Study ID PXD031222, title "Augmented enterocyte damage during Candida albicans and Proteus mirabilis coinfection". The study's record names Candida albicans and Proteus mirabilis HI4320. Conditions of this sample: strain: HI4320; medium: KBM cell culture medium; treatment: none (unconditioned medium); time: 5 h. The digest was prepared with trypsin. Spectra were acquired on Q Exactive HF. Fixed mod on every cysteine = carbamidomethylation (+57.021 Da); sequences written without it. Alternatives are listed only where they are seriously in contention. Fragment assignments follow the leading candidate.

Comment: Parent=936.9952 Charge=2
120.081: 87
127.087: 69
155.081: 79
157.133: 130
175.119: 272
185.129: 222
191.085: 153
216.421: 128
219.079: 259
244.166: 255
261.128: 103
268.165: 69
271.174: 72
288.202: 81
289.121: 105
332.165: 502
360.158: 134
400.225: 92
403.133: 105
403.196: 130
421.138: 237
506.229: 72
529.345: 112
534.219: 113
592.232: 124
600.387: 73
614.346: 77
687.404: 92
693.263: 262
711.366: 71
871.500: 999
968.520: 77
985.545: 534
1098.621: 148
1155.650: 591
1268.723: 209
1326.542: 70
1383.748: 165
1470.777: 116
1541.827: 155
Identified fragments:
y1: 175.119
y2: 288.202
y5: 529.345
y6: 600.387
y7: 687.404
y9: 871.500
y10: 985.545
y11: 1098.621
y12: 1155.650
y13: 1268.723
y14: 1383.748
y15: 1470.777
y16: 1541.827
b2: 185.129
b3: 332.165
b4: 403.196
y2-17: 271.174
y10-17: 968.520
b3-64: 268.165
b8-64: 711.366
a2: 157.133
M[Oxidation]A-28 internal: 191.085
M[Oxidation]A internal: 219.079
IM[Oxidation] internal: 261.128
M[Oxidation]ASD internal: 421.138
First choice: AIM[Oxidation]ASDLGLNPSSAGAIIR, 99%
Theoretical neutral mass: 1871.9775 Da
Precursor error: -0.9 ppm
Share of listed intensity explained: 76%
Backbone bonds with an ion: 14 of 18
Protein: Ribosome-recycling factor (frr, B4F2D0)
Protein's organism: Proteus mirabilis
Precursor neutral mass: 1871.976 Da
Residues whose order the peaks leave open: A1-I2, P11-S12, G15-I17